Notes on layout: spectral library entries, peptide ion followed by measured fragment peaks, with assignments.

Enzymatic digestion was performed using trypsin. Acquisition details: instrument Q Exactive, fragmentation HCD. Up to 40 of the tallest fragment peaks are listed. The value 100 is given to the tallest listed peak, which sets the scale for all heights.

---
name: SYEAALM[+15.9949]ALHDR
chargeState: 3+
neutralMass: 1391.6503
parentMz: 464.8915
mzs: [361.025,223.107,431.086,136.075,359.027,611.326,175.119,694.360,223.066,427.203,120.081,167.055,235.107,178.086,540.289,129.102,429.086,229.117,442.264,251.102,758.357,343.015,237.123,147.112,157.133,201.086,166.086,169.052,226.118,173.092,272.123,807.443,290.146,130.086,436.226,110.072,379.683,225.042,149.045,878.486]
intensities: [100,75,32,27,25,18,17,16,14,13,13,13,12,10,10,9,9,9,8,8,7,7,7,6,6,6,6,5,5,5,5,5,5,5,5,4,4,4,3,3]
ion: [null,"a2+",null,"imm. Y",null,"y5+","y1+","y6-CH4SO+",null,"y3+",null,null,null,null,"y4+",null,null,null,null,"b2+","y6+",null,null,null,null,null,null,null,null,null,"internal-EAA","y7-CH4SO+","y2+",null,"y7++","imm. H","y6++",null,null,"y8-CH4SO+"]
Certainty: very strong

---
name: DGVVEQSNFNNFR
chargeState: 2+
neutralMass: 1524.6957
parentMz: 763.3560
mzs: [272.123,1155.517,898.415,1026.473,244.129,1254.589,811.384,550.272,697.340,175.118,1009.455,229.117,173.055,322.187,371.192,201.123,436.231,1138.487,732.418,136.075,1137.502,240.098,227.102,1008.461,401.166,504.736,129.102,1121.468,881.390,698.333,171.149,383.154,472.237,1237.554,533.242,120.081,500.232,327.129,355.162,343.197]
intensities: [100,66,60,48,34,28,23,22,18,15,15,14,14,13,12,11,10,10,10,9,9,8,6,6,6,6,6,5,5,4,4,4,4,4,4,4,4,3,3,3]
ion: ["b3+","y9+","y7+","y8+","a3+","y10+","y6+","y4+","y5+","y1+","y8-NH3+","internal-VE","b2+","y2+","b4+","internal-VE-CO","y3+","y9-NH3+",null,null,"y9-H2O+",null,null,"y8-H2O+",null,"y8-H2O++",null,null,"y7-NH3+",null,null,null,"a5+","y10-NH3+","y4-NH3+","imm. F","b5+",null,null,"a4+"]
Certainty: very strong

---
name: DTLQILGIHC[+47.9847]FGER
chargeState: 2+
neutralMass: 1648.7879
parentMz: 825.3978
mzs: [361.182,508.251,175.119,312.154,120.081,242.149,592.284,226.118,458.223,333.187,966.404,1115.584,227.101,110.071,424.192,330.165,1117.556,217.081,796.298,304.162,659.243,1114.592,136.075,891.482,648.332,549.266,299.173,199.107,1079.480,571.308,171.113,890.468,354.177,169.098,143.118,347.192,343.173,889.468,792.398,762.409]
intensities: [100,39,33,25,23,20,20,17,16,14,12,11,11,11,11,10,10,10,10,10,10,9,8,7,7,7,7,7,7,6,6,6,5,5,5,5,5,5,5,5]
ion: ["y3+","y4+","y1+","b3-H2O+","imm. F","internal-LQ",null,null,"b4+",null,"y8+",null,null,"imm. H",null,"b3+",null,"b2+","y6+","y2+","y5+",null,null,null,null,null,null,null,null,"b5+","internal-LG",null,null,null,"internal-LG-CO",null,"y3-H2O+",null,null,null]
Certainty: strong